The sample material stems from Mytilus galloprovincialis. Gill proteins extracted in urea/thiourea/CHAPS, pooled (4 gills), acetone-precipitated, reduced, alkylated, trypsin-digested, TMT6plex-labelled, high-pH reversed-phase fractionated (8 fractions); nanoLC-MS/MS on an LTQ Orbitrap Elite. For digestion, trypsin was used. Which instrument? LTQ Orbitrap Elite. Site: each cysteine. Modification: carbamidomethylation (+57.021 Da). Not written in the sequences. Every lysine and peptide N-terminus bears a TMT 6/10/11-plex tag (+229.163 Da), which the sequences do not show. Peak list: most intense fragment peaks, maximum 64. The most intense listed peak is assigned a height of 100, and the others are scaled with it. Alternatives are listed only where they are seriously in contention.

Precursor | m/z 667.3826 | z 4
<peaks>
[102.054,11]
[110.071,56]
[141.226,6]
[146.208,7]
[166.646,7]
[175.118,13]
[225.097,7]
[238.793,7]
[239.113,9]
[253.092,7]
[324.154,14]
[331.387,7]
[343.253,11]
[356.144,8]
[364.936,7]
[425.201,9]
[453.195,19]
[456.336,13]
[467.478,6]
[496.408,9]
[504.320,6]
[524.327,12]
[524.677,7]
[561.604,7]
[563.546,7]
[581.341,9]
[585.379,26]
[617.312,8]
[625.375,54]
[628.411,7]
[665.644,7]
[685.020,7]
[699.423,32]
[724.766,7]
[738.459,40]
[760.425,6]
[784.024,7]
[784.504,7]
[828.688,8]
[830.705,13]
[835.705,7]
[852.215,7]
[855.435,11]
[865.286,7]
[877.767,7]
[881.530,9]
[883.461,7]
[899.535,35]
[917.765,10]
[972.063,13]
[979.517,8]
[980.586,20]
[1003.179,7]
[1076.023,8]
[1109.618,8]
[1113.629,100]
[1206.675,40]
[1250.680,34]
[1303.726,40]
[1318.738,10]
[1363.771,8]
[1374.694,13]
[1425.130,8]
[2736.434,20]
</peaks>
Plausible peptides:
1) LLENLSVDHLPPEEIITHVLR: 0.99
Modifications: only the fixed ones
Molecular formula: C118[13C]4H201N30[15N]O35
Monoisotopic mass: 2665.5006 Da
Precursor error: +0.3 ppm
Bond coverage: 15 of 20
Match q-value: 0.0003
Protein match: Heterogeneous nuclear ribonucleoprotein U-like protein 1 (MGAL_10B089237, A0A8B6GMB0)
Location: 287-307
Taxon: Mytilus galloprovincialis
Annotated peaks: Imm-E at 102.054; Imm-H at 110.071; y1 at 175.118; DH-CO internal at 225.097; TH internal at 239.113; DH internal at 253.092; PPE internal at 324.154; b1 at 343.253; PEE internal at 356.144; PPEE internal at 453.195; b2 at 456.336; y4 at 524.327; b3 at 585.379; y5 at 625.375; b4 at 699.423; y6 at 738.459; b6-H2O at 881.530; b6 at 899.535; y8 at 980.586; y9 at 1109.618; b8 at 1113.629; y10 at 1206.675; b9 at 1250.680; y11 at 1303.726; b10 at 1363.771